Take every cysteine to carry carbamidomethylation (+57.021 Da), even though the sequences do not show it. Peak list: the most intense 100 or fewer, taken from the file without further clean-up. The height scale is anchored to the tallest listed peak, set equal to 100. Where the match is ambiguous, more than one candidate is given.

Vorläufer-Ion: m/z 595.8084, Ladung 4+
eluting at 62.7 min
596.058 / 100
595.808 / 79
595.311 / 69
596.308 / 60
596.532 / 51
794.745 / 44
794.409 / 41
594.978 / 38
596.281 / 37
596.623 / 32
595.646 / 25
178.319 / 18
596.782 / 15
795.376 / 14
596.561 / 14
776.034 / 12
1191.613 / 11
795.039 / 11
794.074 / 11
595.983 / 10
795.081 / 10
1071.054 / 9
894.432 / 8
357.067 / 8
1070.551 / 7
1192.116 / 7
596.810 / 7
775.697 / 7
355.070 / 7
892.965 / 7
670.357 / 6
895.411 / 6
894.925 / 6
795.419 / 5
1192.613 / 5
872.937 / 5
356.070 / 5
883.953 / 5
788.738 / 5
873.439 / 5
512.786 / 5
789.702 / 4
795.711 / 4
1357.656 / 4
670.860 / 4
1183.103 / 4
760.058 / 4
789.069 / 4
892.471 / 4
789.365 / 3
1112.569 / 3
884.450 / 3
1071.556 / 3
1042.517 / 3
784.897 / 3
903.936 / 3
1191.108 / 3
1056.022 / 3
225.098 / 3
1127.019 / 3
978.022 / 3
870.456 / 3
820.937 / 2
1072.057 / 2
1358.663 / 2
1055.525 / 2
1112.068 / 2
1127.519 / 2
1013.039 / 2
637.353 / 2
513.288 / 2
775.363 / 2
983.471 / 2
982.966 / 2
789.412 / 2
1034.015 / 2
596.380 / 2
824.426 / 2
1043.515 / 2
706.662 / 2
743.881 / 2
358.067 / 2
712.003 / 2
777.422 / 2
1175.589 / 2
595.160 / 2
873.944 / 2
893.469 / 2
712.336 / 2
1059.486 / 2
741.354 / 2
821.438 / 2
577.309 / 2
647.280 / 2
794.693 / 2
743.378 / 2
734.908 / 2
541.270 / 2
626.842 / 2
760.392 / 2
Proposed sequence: SHDALEASTLSVEKTTGEVHLR - 0.99
Elemental formula: C100H166N30O37
Calculated monoisotopic mass: 2379.2030 Da
Neutral mass: 2379.204 Da
Residues whose order the peaks leave open: S1-H2, A4-L5, E6-A7, S8-T9, T15-G17, E18-H20
Assigned peaks:
225.098 → b2
512.786 → z9(2+)
513.288 → z9(2+) iso1
541.270 → c5
577.309 → z10(2+)
595.808 → parent(4+)
596.058 → parent(4+) iso1
596.308 → parent(4+) iso2
596.561 → parent(4+) iso3
626.842 → z11(2+)
637.353 → z5
670.357 → z12(2+)
670.860 → z12(2+) iso1
734.908 → y13(2+)
741.354 → c7
743.378 → c14(2+)
743.881 → c14(2+) iso1
794.074 → parent(3+)
820.937 → z15(2+)
821.438 → z15(2+) iso1
872.937 → c17(2+)
873.439 → c17(2+) iso1
873.944 → c17(2+) iso2
1013.039 → z19(2+)
1042.517 → c10
1043.515 → c10 iso1
1055.525 → c20(2+)
1056.022 → c20(2+) iso1
1070.551 → z20(2+)
1071.054 → z20(2+) iso1
1071.556 → z20(2+) iso2
1072.057 → z20(2+) iso3
1112.068 → c21(2+)
1112.569 → c21(2+) iso1
1357.656 → c13
1358.663 → c13 iso1

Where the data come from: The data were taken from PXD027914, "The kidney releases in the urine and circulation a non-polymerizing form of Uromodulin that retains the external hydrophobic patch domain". Conditions of this sample: organism: Homo sapiens; method: Orbitrap Fusion Lumos, trypsin digest, EThcD. Proteolysis: trypsin. Note that fragmentation was by EThcD.